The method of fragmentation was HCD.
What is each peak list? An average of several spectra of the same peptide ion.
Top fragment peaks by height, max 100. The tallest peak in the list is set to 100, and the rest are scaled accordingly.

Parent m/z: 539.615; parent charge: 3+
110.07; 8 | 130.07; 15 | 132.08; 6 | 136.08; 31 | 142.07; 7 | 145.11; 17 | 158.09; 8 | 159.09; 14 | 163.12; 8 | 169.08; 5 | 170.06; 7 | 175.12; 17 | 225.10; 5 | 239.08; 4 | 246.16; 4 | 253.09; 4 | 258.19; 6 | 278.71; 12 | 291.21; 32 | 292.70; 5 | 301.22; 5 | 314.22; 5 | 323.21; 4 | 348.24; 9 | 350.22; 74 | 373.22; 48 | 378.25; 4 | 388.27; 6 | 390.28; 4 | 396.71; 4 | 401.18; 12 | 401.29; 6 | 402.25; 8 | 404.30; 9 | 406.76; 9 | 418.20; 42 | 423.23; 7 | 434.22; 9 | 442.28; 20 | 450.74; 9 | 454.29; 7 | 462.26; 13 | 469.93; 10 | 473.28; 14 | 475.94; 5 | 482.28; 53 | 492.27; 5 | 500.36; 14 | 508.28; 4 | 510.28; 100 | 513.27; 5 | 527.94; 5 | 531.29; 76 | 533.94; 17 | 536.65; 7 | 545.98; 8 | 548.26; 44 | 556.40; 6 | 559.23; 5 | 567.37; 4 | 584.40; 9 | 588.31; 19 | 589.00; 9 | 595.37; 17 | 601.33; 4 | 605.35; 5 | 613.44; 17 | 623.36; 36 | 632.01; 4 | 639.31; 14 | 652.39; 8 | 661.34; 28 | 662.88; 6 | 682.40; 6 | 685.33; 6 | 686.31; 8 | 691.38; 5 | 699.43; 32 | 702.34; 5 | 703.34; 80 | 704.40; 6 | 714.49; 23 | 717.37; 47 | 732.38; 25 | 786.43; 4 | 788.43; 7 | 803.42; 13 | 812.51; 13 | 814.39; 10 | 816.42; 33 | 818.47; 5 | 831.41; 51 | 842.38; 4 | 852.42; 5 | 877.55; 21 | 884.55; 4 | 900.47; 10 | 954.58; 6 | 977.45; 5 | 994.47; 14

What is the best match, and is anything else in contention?
[iTRAQ4plex]-IDHLYNWINER
Assignment confidence: 99%

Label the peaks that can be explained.
110.07	imm(H)
136.08	imm(Y)
145.11	tag ion
158.09	y1-17
159.09	imm(W)
175.12	y1
225.10	DH-28 internal
253.09	DH internal
258.19	b1
373.22	b2
401.18	y3-17
418.20	y3
450.74	b6^2+
482.28	a3
492.27	b3-18
510.28	b3
513.27	y4-18
531.29	y4
533.94	prec-17^3+
595.37	a4
605.35	b4-18
623.36	b4
717.37	y5
786.43	b5
814.39	y6-17
831.41	y6
900.47	b6
977.45	y7-17
994.47	y7

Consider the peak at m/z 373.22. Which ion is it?
At m/z 373.22 the ion is b2, which denotes the first 2 residues (ID), charge 1+.